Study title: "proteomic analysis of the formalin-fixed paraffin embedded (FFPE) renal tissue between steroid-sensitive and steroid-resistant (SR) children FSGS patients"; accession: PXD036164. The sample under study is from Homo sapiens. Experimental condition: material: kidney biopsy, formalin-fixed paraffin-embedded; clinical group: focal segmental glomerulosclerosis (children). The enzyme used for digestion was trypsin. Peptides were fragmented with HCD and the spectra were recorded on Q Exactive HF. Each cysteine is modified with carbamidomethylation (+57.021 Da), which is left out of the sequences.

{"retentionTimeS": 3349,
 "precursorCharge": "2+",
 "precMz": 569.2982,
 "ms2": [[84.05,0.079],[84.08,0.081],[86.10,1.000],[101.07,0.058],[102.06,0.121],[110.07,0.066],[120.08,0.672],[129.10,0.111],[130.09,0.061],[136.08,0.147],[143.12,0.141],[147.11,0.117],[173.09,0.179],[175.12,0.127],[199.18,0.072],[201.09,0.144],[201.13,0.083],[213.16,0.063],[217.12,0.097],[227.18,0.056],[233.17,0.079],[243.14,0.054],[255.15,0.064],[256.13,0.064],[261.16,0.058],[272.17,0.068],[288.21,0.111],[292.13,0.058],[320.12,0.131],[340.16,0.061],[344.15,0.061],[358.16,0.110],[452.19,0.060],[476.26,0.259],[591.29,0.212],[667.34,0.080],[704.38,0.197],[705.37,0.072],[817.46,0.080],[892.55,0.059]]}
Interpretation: (fo)-ITDLYTDLR (0.65)
Measured neutral mass: 1136.582 Da
Peaks accounted for:
86.10 imm. L/I
136.08 imm. Y
175.12 y1
243.14 b2
288.21 y2
340.16 b3-18
358.16 b3
667.34 y5